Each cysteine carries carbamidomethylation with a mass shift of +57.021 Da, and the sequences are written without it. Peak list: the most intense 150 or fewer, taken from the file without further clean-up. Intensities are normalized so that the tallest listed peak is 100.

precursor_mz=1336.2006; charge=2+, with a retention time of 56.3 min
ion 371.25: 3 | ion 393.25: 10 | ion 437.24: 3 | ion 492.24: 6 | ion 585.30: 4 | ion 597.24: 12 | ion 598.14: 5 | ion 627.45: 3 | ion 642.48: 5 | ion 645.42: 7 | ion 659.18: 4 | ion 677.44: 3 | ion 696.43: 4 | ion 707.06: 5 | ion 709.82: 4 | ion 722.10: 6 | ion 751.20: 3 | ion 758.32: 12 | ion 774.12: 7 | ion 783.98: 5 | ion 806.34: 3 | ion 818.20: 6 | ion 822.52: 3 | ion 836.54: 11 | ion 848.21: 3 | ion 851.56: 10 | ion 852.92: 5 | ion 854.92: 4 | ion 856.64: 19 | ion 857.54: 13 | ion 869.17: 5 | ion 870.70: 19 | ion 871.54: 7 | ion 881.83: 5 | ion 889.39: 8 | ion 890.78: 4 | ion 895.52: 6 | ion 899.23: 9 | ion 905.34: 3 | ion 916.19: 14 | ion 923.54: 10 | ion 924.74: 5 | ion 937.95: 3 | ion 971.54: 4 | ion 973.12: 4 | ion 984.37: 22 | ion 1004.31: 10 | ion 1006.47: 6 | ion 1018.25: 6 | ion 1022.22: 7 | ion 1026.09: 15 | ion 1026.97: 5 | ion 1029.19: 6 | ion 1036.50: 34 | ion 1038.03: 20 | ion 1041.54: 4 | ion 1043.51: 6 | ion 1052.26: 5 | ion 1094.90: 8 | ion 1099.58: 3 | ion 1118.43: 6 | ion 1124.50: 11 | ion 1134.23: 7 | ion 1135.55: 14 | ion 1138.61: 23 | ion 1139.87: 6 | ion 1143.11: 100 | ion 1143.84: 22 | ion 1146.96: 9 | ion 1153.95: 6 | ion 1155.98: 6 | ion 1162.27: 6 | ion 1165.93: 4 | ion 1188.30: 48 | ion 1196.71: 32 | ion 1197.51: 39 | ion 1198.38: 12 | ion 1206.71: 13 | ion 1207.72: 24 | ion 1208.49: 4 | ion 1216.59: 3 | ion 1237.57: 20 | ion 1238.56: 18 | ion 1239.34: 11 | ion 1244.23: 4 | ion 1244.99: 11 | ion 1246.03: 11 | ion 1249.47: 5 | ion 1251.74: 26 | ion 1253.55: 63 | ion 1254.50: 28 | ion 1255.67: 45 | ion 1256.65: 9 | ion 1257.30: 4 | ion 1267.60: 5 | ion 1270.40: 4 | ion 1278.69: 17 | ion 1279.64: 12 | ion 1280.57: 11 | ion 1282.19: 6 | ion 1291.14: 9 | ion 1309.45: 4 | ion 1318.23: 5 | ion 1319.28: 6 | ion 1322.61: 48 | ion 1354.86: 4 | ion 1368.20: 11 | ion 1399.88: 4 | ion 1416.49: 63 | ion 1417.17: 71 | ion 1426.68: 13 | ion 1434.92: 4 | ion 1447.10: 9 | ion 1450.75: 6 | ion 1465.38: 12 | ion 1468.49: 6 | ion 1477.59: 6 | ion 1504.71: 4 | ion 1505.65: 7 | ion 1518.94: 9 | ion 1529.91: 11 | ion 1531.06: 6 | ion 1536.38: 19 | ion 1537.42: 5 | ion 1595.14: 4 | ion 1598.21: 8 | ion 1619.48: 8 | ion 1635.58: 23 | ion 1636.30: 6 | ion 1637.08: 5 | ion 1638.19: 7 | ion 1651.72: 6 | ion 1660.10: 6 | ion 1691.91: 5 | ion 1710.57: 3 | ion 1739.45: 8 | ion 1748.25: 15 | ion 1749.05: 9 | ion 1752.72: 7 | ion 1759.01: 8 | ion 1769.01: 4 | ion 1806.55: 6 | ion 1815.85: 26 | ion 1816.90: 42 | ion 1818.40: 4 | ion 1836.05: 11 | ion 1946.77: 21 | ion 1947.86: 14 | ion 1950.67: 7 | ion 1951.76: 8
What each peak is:
836.54 → y7
923.54 → y8
1036.50 → y9
1135.55 → y10
1206.71 → y11
1416.49 → y13
1529.91 → y14
1815.85 → y17
1946.77 → y18
1038.03 → y20++
1143.11 → y22++
1278.69 → y25++
597.24 → b6
1255.67 → b13
1465.38 → b15
1536.38 → b16
1635.58 → b17
1197.51 → b24++
1253.55 → b25++
905.34 → y8-H2O
1118.43 → y10-NH3
707.06 → b8-H2O
1124.50 → b12-H2O
1237.57 → b13-H2O
598.14 → b6 isotope
1238.56 → b13-H2O isotope
1256.65 → b13 isotope
1531.06 → y14 isotope
1537.42 → b16 isotope
1947.86 → y18 isotope
Best candidate: DGVDPIGAMGNDIPLAVLSDKSQVLF [90%]
Modifications: none; Calculated mass: 2670.3575 Da; Mass error: +10.9 ppm; Explained intensity: 37%; Cleavages seen: 14 of 25; Neutral mass: 2670.387 Da

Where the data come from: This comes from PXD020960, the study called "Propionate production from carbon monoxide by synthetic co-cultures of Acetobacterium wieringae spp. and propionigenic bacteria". Species in the dataset: Acetobacterium wieringae and Anaerotignum neopropionicum DSM 3847. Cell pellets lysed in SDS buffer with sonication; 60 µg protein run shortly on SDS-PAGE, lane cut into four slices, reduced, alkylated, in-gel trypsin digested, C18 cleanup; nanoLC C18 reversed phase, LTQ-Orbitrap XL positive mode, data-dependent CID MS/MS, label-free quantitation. Sample conditions: strain: Acetobacterium wieringae strain JM + Anaerotignum neopropionicum DSM 3847; material: cell pellet; treatment: carbon monoxide with 20 mM acetate; medium: basal medium with 1 mM formate, 0.1 g/L yeast extract, 20 mM acetate, CO/N2/CO2 (50:30:20) headspace; time: day 4; extract: SDS lysate, in-gel trypsin digest; fraction: gel slice 1. The digest was prepared with trypsin. Fragmentation used: CID. Fragment masses are of low resolution, good to about 0.5 m/z.